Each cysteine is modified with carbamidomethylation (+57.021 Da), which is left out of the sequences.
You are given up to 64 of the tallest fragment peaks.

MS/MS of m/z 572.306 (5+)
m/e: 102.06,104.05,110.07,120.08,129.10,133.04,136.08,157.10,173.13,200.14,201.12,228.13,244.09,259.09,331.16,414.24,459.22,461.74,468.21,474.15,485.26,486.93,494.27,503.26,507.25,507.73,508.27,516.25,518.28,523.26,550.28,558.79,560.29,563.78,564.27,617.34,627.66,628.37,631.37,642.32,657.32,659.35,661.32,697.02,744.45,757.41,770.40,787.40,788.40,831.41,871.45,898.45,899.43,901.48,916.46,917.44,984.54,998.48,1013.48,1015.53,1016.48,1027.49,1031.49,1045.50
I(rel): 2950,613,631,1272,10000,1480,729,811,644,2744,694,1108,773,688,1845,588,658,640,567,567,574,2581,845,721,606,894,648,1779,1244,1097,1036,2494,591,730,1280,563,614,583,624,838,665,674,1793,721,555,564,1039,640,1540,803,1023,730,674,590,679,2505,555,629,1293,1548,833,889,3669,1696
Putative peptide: ALNDHHVLLEGTLLKPNMVTPGSN[Deamidated]SAK [low, 40%]
Observed mass: 2856.494 Da
Peaks accounted for:
mz,ion
102.06,immonium E
104.05,immonium M
110.07,immonium H
129.10,y1-H2O
200.14,y2-H2O
201.12,y2-NH3
331.16,y7^2
564.27,y6
642.32,b12-NH3^2
657.32,y13-H2O^2
661.32,y7
770.40,y15-H2O^2

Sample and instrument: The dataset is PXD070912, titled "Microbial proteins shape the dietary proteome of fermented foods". Recorded for this sample: material: tempeh; extract: SDS lysate, S-Trap tryptic peptides. Proteolysis: trypsin. The instrument was Orbitrap Exploris 480, and the fragmentation method was HCD.